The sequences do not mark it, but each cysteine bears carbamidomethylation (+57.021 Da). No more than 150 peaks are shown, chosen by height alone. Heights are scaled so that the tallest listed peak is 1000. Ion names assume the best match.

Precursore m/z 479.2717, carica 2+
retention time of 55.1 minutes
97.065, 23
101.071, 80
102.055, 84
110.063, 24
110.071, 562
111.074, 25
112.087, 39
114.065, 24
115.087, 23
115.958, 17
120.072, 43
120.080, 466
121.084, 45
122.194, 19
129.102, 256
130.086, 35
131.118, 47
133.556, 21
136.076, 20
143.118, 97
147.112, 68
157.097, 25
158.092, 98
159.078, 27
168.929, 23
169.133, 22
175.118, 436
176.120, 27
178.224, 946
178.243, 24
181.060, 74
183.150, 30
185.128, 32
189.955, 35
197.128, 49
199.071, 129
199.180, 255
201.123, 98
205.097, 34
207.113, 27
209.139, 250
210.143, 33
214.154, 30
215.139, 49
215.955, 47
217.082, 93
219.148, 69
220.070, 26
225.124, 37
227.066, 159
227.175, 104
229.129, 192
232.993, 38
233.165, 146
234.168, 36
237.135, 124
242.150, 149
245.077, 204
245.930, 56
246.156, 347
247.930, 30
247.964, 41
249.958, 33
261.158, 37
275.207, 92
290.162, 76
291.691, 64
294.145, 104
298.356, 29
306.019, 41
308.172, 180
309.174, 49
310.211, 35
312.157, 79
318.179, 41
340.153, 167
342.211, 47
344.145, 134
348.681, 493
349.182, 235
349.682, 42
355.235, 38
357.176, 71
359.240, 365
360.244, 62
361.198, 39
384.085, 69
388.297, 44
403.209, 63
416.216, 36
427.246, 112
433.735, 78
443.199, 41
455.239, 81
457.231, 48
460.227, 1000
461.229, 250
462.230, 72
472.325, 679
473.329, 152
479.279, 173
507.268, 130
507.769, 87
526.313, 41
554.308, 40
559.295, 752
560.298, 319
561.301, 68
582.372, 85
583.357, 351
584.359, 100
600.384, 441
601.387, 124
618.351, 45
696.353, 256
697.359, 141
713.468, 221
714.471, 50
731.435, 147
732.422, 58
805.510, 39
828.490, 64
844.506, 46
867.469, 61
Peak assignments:
175.12	y1
246.16	y2
359.24	y3
472.33	y4
600.38	y5
713.47	y6
828.49	y7
245.08	b2
158.09	y1-NH3
229.13	y2-NH3
342.21	y3-NH3
583.36	y5-NH3
227.07	b2-H2O
340.15	b3-H2O
102.06	a1
217.08	a2
355.24	int(LQL)
357.18	int(DLQ)
101.07	imm Q
112.09	imm R-NH3
176.12	y1 M+1
360.24	y3 M+1
473.33	y4 M+1
584.36	y5-NH3 M+1
601.39	y5 M+1
714.47	y6 M+1
Assignment: EDLQLIAR
Estimated confidence: 0.99
Monoisotopic mass: 956.5291 Da; Share of listed intensity explained: 30%; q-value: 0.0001; Observed mass: 956.529 Da

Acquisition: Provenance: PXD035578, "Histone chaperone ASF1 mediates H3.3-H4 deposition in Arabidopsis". Source organism: Arabidopsis thaliana. The study asks whether the Arabidopsis histone chaperone ASF1 works with the HIRA (H3.3) or CAF-1 (H3.1) deposition pathway. Immunoprecipitation-mass spectrometry of tagged ASF1A and ASF1B from inflorescences identified interacting proteins, alongside genetic, chromatin and transcriptomic analyses of asf1 mutants. Experimental condition: strain: Col-0; method: IP-MS, 140 min gradient, Orbitrap. Protease used: trypsin. Fragmented using HCD.